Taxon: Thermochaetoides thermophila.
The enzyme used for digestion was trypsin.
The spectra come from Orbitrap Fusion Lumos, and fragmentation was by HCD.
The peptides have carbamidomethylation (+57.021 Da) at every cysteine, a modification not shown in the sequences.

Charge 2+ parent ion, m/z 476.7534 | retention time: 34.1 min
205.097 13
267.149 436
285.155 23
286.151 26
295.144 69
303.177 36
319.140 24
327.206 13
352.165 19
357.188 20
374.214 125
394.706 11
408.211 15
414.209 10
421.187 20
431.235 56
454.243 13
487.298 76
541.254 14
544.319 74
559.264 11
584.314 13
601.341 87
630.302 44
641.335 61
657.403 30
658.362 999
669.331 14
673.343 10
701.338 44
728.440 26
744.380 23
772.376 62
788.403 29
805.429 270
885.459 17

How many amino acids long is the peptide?
Length: 8 residues.

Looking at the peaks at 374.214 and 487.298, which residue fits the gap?
A gap of 113.084 fits leucine or isoleucine (L/I), residue mass 113.084.

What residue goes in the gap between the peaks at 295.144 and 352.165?
gap=57.021; residue=glycine (G); residue mass=57.021

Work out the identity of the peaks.
y6+ = 658.362 | a2+ = 267.149 | y7+ = 805.429 | y3+ = 374.214 | y5+ = 601.341 | y4+ = 487.298 | b2+ = 295.144 | y6-NH3+ = 641.335 | y2+ = 303.177 | y7-NH3+ = 788.403 | y2-NH3+ = 286.151 | internal FGN = 319.140 | internal GNL = 285.155 | y3-NH3+ = 357.188 | b3+ = 352.165 | y5-NH3+ = 584.314 | internal FG = 205.097 | y7-NH3++ = 394.706

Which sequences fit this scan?
FFGNLAQR (prob. 0.99)